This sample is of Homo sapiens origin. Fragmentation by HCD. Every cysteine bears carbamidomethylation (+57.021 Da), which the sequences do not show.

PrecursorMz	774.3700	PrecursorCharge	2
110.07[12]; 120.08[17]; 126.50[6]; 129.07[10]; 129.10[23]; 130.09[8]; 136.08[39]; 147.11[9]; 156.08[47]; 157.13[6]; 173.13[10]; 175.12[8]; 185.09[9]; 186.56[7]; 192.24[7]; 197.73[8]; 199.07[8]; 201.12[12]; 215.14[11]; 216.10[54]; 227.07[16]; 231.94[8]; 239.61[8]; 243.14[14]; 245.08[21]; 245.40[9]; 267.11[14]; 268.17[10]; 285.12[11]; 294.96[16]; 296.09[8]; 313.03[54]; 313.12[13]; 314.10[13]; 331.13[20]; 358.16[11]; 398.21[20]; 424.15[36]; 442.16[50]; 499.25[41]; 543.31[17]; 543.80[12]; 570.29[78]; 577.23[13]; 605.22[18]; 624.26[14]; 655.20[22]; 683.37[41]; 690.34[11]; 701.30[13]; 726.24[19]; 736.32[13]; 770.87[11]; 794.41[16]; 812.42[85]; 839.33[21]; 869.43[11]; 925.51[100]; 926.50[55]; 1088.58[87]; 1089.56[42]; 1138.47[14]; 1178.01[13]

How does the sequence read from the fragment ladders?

Neutral precursor mass: 1546.725 Da, from m/z 774.3700 at charge 2+.

y ladder from the C-terminus, baseline water + proton = 19.018:
y1 156.08: +137.06 = H
y2 285.12: +129.04 = E
y3 398.21: +113.09 = L/I
y4 499.25: +101.04 = T
y5 570.29: +71.04 = A
y6 683.37: +113.08 = L/I
y7 812.42: +129.05 = E
y8 925.51: +113.09 = L/I
y9 1088.58: +163.07 = Y
Delta mass, final y ion to intact peptide (MH+): 459.15 = an unresolved gap

The b ions, taken from the N-terminus, build up from a proton (1.007):
b2 245.08: +244.07 = a gap that fits D + E, or M(+15.99) + P (order open)
b(n) 736.32: +491.24 = an unresolved gap

From b 245.08, y 1088.58 and the neutral mass: 215.08 = a gap that fits N + T, or Q + S (order open)

These steps get as far as <244.07><215.08>YLELATLEH, leaving the gaps open. Leu and Ile weigh the same, so both are written L.

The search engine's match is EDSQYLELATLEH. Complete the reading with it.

244.07 = ED (calculated 244.070)
215.08 = SQ (calculated 215.091)
The whole peptide comes to 1546.715 Da, against 1546.725 measured.

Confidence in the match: 99%
Peak identities: 110.07 (H immonium), 136.08 (Y immonium), 156.08 (y1+), 215.14 (internal TL), 216.10 (internal SQ), 227.07 (b2-H2O+), 243.14 (internal LE), 245.08 (b2+), 267.11 (y2-H2O+), 285.12 (y2+), 313.12 (internal DSQ-H2O), 314.10 (b3-H2O+), 331.13 (internal DSQ), 398.21 (y3+), 442.16 (b4-H2O+), 499.25 (y4+), 570.29 (y5+), 605.22 (b5-H2O+), 683.37 (y6+), 736.32 (b6+), 794.41 (y7-H2O+), 812.42 (y7+), 925.51 (y8+), 1088.58 (y9+)